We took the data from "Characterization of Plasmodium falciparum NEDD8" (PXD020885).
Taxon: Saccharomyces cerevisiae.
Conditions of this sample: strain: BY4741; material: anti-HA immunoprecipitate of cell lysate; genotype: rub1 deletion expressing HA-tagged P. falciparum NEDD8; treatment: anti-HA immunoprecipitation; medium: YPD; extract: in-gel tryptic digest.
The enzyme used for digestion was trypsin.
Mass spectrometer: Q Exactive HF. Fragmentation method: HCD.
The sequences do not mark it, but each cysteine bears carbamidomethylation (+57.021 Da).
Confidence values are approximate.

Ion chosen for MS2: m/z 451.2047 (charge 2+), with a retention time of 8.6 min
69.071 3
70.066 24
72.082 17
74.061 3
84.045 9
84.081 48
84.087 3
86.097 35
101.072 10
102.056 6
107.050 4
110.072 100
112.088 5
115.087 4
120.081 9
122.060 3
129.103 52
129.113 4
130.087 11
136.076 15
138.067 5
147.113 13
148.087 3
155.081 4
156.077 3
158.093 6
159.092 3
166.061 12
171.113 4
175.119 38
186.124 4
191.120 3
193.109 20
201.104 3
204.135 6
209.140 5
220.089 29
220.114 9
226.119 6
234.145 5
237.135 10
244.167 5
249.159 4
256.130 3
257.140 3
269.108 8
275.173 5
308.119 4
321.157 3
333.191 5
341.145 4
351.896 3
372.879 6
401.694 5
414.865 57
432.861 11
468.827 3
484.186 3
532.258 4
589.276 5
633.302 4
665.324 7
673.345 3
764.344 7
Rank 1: HMTPMER
Estimated confidence: very likely
Alternatives: none
Modified residues: none
Calculated monoisotopic mass: 900.3946 Da
Precursor mass error: +0.3 ppm
Protein: Chitin synthase 1 (CHS1, P08004)
Location: 273-279
Residues the ladder does not order: P4-E6
Fragment ions:
70.066: P immonium
74.061: T immonium
84.045: E-H2O immonium
102.056: E immonium
110.072: H immonium
112.088: R-NH3 immonium
129.113: R immonium
158.093: y1-NH3
175.119: y1
269.108: b2
532.258: y4
633.302: y5
764.344: y6